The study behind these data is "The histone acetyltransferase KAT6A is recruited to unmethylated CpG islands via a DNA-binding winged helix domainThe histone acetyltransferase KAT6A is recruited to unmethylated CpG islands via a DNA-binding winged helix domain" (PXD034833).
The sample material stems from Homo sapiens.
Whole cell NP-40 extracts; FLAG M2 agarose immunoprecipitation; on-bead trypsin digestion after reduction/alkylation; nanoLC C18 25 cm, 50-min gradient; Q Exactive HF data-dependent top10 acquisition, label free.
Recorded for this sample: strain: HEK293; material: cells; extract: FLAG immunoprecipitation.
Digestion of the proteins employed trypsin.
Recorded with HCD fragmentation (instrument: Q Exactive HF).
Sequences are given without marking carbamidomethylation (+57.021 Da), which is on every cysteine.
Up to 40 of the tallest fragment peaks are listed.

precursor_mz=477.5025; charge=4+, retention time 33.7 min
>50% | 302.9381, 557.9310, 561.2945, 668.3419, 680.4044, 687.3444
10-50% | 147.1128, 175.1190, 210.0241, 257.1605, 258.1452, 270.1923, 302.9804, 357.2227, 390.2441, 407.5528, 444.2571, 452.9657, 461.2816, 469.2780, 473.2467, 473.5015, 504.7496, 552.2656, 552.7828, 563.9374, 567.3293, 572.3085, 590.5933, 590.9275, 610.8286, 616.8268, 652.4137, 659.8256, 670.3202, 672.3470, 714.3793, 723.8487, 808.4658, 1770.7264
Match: RLSSQDVLRCQSSSKR, probability 99%
PTMs: only the fixed ones
Formula: C75H135N29O27S
Mass error: +0.3 ppm
Share of listed intensity explained: 50%
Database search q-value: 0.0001
Protein match: Histone acetyltransferase KAT6A (KAT6A, Q92794)
Location: 1087-1102
Taxon: Homo sapiens
Observed mass: 1905.981 Da
Fragment annotation:
y1	175.1190
b2	270.1923
b3	357.2227
y3	390.2441
y10+++	407.5528
b4	444.2571
p-NH3++++	473.2467
p-NH3++++ M+1	473.5015
y8++	504.7496
y9-NH3++	552.7828
y9++	561.2945
b5	572.3085
y10++	610.8286
y11-NH3++	659.8256
y11++	668.3419
b6-NH3	670.3202
b11++	672.3470
b6	687.3444
y12-NH3++	723.8487